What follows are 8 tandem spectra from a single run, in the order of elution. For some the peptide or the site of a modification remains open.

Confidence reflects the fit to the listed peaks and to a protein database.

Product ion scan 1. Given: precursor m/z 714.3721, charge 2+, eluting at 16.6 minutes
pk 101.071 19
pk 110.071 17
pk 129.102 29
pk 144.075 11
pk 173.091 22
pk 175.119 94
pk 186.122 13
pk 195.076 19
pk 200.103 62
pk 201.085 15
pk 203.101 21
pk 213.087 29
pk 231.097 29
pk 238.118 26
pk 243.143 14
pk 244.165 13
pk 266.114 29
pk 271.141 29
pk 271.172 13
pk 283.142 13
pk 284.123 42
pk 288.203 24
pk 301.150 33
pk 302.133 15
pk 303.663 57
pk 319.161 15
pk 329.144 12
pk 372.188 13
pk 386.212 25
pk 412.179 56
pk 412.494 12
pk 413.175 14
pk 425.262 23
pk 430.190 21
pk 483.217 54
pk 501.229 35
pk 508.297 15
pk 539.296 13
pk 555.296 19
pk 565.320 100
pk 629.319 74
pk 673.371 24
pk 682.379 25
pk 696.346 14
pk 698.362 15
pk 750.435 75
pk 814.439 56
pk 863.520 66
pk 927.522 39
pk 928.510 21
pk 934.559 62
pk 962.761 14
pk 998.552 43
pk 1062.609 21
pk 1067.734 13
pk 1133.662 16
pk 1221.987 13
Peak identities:
m/z 101.071: imm Q
m/z 110.071: imm H
m/z 173.091: internal TA
m/z 175.119: y1+
m/z 200.103: internal AQ
m/z 203.101: a2+
m/z 213.087: b2-H2O+
m/z 231.097: b2+
m/z 243.143: internal K[+57.0215]G
m/z 271.141: internal AQA
m/z 271.172: y2-NH3+
m/z 283.142: internal TAQ-H2O
m/z 284.123: b3-H2O+
m/z 288.203: y2+
m/z 301.150: internal TAQ
m/z 302.133: b3+
m/z 372.188: internal TAQA
m/z 412.179: b4-H2O+
m/z 425.262: y3+
m/z 430.190: b4+
m/z 483.217: b5-H2O+
m/z 501.229: b5+
m/z 508.297: y4-CH4SO+
m/z 555.296: y9-NH3++
m/z 565.320: y5-CH4SO+
m/z 629.319: y5+
m/z 682.379: precursor-CH4SO++
m/z 750.435: y6-CH4SO+
m/z 814.439: y6+
m/z 863.520: y7-CH4SO+
m/z 927.522: y7+
m/z 934.559: y8-CH4SO+
m/z 998.552: y8+
m/z 1062.609: y9-CH4SO+
Match: ETAQAIK[+57.0215]GM[+15.9949]HIR
Certainty: 0.75
Runners-up: something unlisted [0.25]

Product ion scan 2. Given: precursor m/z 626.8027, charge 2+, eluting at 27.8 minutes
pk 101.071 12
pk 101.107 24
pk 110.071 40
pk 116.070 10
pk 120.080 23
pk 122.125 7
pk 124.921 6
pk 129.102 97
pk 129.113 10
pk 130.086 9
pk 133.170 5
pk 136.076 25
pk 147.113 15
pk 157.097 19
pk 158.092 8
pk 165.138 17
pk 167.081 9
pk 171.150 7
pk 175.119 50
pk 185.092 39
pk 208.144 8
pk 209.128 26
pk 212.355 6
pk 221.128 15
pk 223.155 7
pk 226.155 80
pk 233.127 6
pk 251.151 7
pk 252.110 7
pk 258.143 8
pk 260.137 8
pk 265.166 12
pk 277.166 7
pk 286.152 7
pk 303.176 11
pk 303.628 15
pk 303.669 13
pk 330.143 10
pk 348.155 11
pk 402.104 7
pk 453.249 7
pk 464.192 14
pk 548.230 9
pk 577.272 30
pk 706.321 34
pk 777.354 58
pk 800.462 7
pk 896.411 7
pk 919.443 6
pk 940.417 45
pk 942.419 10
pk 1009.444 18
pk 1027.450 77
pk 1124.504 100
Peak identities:
m/z 101.107: a1+
m/z 129.113: imm R
m/z 136.076: imm Y
m/z 157.097: internal PS-CO
m/z 158.092: y1-NH3+
m/z 167.081: internal PS-H2O
m/z 175.119: y1+
m/z 185.092: internal PS
m/z 208.144: b2-H2O+
m/z 209.128: b2-NH3+
m/z 226.155: b2+
m/z 286.152: y2-H2O+
m/z 330.143: internal PSY-H2O
m/z 348.155: internal PSY
m/z 464.192: y3+
m/z 577.272: y4+
m/z 706.321: y5+
m/z 777.354: y6+
m/z 940.417: y7+
m/z 1009.444: y8-H2O+
m/z 1027.450: y8+
m/z 1124.504: y9+
Match: KPSYAEIC[+57.0215]Q[+0.9840]R
Certainty: 0.98
Source protein: La-related protein 4B (LARP4B, Q92615)
Residues whose order the peaks leave open: C8-Q9

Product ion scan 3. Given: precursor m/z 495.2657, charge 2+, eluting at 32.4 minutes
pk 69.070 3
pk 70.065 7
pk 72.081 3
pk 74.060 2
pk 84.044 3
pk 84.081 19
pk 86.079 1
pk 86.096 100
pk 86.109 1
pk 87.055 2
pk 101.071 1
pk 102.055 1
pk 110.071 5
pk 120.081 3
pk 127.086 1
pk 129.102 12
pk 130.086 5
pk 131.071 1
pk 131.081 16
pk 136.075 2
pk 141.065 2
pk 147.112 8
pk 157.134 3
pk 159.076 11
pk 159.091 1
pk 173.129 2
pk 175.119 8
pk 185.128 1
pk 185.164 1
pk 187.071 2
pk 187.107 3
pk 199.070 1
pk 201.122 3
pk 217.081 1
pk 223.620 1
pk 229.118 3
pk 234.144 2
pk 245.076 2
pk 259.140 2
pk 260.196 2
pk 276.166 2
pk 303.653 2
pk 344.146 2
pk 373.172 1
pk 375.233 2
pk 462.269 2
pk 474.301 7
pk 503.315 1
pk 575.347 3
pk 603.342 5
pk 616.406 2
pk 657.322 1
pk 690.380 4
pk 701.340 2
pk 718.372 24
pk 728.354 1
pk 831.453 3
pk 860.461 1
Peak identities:
m/z 74.060: imm T
m/z 84.044: imm E-H2O
m/z 86.096: imm L/I
m/z 102.055: imm E
m/z 131.081: a2+
m/z 141.065: b2-H2O+
m/z 159.076: b2+
m/z 175.119: y1+
m/z 201.122: internal LD-CO
m/z 217.081: internal DE-CO
m/z 229.118: internal LD
m/z 245.076: internal DE
m/z 474.301: y3+
m/z 603.342: y4+
m/z 701.340: y5-NH3+
m/z 718.372: y5+
m/z 831.453: y6+
Match: GTLDEK[+58.0055]LR
Certainty: 0.75
Runners-up: something unlisted [0.25]

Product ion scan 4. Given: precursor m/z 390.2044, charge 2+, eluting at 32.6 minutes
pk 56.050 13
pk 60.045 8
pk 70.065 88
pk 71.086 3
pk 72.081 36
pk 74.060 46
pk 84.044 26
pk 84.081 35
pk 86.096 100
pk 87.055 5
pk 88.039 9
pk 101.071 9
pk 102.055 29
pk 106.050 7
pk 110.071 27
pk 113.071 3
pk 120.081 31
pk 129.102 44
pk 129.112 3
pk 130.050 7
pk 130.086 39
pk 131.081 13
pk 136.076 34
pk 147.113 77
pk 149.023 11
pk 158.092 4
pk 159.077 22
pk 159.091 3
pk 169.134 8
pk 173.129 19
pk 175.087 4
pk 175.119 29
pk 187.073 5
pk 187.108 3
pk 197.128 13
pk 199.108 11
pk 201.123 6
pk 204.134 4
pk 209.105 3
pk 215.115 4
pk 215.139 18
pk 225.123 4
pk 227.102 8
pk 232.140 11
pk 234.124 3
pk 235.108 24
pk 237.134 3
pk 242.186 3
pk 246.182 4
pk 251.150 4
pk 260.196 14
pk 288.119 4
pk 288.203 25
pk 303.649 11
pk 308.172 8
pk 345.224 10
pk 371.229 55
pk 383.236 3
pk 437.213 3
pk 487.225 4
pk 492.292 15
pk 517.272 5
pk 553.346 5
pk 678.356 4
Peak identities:
m/z 74.060: a1+
m/z 84.044: imm E-H2O
m/z 86.096: imm L/I
m/z 102.055: imm E
m/z 120.081: imm F
m/z 129.112: imm R
m/z 131.081: a2+
m/z 158.092: y1-NH3+
m/z 159.077: b2+
m/z 175.119: y1+
m/z 215.115: y2-NH3+
m/z 232.140: y2+
m/z 288.119: b3+
m/z 345.224: y3+
m/z 492.292: y4+
m/z 678.356: y6+
Match: TGEFLGR
Certainty: 0.90
Source protein: Sodium/potassium-transporting ATPase subunit beta-3 (ATP1B3, P54709)
Residues whose order the peaks leave open: none

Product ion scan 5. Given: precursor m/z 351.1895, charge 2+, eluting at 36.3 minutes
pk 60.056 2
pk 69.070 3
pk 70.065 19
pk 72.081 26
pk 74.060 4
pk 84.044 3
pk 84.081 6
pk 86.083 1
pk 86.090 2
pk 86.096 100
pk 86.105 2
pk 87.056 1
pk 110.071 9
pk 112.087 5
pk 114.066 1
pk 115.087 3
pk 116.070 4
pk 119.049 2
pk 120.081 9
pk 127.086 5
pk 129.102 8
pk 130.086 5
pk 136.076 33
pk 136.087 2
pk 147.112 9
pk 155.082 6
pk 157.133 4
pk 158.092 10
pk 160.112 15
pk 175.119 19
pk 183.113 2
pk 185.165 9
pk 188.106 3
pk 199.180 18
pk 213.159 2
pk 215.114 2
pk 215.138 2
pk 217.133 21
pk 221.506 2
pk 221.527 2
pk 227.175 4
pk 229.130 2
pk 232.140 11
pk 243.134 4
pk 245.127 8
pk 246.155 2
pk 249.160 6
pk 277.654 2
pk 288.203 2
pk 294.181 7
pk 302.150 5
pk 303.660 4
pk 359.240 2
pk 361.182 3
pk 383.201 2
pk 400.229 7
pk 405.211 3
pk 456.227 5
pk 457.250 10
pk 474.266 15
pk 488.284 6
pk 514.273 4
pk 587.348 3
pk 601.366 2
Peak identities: nothing assigned
Match: no confident match

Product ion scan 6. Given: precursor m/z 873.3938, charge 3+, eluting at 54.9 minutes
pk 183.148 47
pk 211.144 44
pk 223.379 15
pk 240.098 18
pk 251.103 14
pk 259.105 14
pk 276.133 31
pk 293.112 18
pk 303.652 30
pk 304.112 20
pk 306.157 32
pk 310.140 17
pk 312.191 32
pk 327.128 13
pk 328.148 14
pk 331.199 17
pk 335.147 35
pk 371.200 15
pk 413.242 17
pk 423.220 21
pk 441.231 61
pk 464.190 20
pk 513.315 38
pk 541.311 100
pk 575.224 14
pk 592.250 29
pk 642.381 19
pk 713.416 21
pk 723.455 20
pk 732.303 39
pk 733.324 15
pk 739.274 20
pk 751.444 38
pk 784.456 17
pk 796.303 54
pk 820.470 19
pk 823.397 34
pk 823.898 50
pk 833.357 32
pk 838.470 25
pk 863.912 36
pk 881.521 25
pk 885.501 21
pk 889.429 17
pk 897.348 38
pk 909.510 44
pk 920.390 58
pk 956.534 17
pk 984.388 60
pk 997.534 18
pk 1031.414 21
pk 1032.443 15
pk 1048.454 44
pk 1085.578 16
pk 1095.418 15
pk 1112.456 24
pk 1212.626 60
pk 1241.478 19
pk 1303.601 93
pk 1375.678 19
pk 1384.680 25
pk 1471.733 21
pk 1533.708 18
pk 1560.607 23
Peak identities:
m/z 304.112: internal STD
m/z 335.147: y2+
m/z 371.200: b3+
m/z 464.190: y3+
m/z 513.315: a5+
m/z 541.311: b5+
m/z 575.224: y4-NH3+
m/z 592.250: y4+
m/z 732.303: y6-CH4SO+
m/z 739.274: y5+
m/z 751.444: b7+
m/z 796.303: y6+
m/z 820.470: b8-H2O+
m/z 833.357: y7-CH4SO+
m/z 838.470: b8+
m/z 881.521: a9+
m/z 897.348: y7+
m/z 909.510: b9+
m/z 920.390: y8-CH4SO+
m/z 984.388: y8+
m/z 1095.418: y9-NH3+
m/z 1112.456: y9+
m/z 1212.626: b12+
m/z 1241.478: y10+
m/z 1375.678: b13+
Match: VRDGLPLSASTDYEQSTGM[+15.9949]QEC[+57.0215]R via the M+2 peak
Certainty: 0.99
Source protein: Vesicle-trafficking protein SEC22a (SEC22A, Q96IW7)
Residues whose order the peaks leave open: V1-D3, G4-L5, P6-L7, S10-D12, C22-R23

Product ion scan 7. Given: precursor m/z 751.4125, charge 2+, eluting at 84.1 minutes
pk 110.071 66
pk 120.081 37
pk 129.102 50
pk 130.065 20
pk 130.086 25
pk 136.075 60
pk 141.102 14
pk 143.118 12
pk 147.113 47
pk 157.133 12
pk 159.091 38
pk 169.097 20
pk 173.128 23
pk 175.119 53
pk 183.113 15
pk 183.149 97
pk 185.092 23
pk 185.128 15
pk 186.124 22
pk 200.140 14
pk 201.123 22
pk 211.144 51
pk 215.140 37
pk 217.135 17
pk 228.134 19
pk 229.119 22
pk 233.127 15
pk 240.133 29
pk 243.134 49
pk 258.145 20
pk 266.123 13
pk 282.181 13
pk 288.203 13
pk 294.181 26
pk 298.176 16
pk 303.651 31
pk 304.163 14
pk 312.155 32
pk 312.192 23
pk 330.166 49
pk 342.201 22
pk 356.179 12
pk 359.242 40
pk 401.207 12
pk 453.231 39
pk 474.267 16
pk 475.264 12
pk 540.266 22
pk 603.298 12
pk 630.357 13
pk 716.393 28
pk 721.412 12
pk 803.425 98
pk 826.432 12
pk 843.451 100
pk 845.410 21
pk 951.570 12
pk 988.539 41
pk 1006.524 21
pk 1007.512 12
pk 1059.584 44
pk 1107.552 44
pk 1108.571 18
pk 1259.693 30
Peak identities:
m/z 175.119: y1+
m/z 215.140: a2+
m/z 243.134: b2+
m/z 288.203: y2+
m/z 312.155: b3-H2O+
m/z 330.166: b3+
m/z 359.242: y3+
m/z 474.267: y4+
m/z 630.357: y11++
m/z 716.393: y6+
m/z 803.425: y7+
m/z 988.539: y8+
m/z 1059.584: y9+
m/z 1259.693: y11+
Match: IESLAK[+57.0215]SLEDALR
Certainty: 0.90
Source protein: MICOS complex subunit MIC60 (IMMT, Q16891)
Residues whose order the peaks leave open: I1-E2, L8-E9

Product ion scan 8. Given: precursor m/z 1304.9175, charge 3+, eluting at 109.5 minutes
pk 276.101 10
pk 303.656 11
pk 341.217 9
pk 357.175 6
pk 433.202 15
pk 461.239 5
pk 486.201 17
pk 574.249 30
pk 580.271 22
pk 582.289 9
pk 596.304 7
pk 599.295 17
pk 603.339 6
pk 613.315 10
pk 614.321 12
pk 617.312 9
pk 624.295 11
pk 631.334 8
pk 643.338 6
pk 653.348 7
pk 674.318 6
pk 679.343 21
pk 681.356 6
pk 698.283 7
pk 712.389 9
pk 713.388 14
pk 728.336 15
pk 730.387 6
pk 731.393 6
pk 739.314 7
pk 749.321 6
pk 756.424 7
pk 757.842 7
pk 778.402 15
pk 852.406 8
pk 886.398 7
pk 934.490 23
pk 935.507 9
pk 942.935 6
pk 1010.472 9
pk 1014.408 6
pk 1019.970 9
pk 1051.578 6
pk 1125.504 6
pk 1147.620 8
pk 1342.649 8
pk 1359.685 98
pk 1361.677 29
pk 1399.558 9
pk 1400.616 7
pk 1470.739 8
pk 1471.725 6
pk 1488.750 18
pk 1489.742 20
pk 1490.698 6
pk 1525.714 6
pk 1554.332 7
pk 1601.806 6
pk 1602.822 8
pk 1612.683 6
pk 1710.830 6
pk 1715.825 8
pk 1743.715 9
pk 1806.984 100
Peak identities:
m/z 461.239: y4+
m/z 624.295: y5+
m/z 739.314: y6+
m/z 852.406: y7+
m/z 886.398: b15++
m/z 942.935: b16++
m/z 1010.472: y9+
m/z 1019.970: b18-H2O++
m/z 1125.504: y10+
m/z 1399.558: y12+
m/z 1400.616: y25-H2O++
m/z 1743.715: y15+
Match: DDKPVN[+0.9840]C[+57.0215]HQYDGLVELATIC[+57.0215]ALC[+57.0215]NDSALDYNEAK
Certainty: 0.35
Runners-up: DDKPVNC[+57.0215]HQYDGLVELATIC[+57.0215]ALC[+57.0215]NDSALDYNEAK via the M+1 peak [0.30]; DDKPVNC[+57.0215]HQ[+0.9840]YDGLVELATIC[+57.0215]ALC[+57.0215]NDSALDYNEAK [0.15]; something unlisted [0.20]

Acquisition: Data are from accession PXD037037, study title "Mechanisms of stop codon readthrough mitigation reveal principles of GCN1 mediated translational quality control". Species in the dataset: Caenorhabditis elegans and Homo sapiens. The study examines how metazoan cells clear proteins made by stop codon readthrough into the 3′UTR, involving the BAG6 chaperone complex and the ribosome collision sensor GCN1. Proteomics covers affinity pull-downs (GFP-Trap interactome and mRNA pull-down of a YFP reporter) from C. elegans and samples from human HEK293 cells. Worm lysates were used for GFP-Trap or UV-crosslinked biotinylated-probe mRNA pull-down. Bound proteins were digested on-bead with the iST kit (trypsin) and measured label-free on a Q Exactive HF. Proteins were subjected to digestion with trypsin. Spectra from Q Exactive HF, fragmentation method HCD.